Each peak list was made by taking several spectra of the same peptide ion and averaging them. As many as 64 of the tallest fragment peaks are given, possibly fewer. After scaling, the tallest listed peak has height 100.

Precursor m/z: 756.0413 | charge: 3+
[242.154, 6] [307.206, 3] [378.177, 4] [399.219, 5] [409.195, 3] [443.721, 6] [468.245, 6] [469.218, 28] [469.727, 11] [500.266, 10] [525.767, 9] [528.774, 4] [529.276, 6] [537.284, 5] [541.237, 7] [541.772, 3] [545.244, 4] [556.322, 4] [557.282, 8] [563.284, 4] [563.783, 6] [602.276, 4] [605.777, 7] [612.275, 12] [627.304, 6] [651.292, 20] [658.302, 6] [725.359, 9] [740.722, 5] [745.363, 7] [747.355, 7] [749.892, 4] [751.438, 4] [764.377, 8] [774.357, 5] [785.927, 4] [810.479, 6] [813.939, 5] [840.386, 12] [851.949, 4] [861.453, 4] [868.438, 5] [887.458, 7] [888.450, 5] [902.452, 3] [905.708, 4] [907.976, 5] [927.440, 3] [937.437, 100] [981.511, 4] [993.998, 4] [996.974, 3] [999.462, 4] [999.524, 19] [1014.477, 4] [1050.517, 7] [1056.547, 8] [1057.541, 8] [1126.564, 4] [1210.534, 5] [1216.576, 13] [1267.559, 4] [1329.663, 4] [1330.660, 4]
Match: LGVESASELLGC(cam)LPDIAC(cam)YAK [0.99]
Mods: carbamidomethylation on C12 and carbamidomethylation on C18
Theoretical neutral mass: 2265.1021 Da
Bonds covered: 10 of 20
Residues the ladder does not order: L1-E4, S5-A6, S7-L10, C18-K21
Identified fragments: 399.219 = b4 | 468.245 = b5-18 | 469.218 = y8^2 | 469.727 = y8^2 13C | 525.767 = y9^2 | 541.237 = y4 | 557.282 = b6 | 605.777 = y10^2 | 612.275 = y5 | 725.359 = y6 | 840.386 = y7 | 868.438 = b9-18 | 937.437 = y8 | 981.511 = b10-18 | 999.524 = b10 | 1050.517 = y9 | 1056.547 = b11 | 1057.541 = b11 13C | 1210.534 = y10 | 1216.576 = b12 | 1267.559 = y11 | 1329.663 = b13 | 1330.660 = b13 13C

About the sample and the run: organism=Zea mays. Fragmentation technique: CID.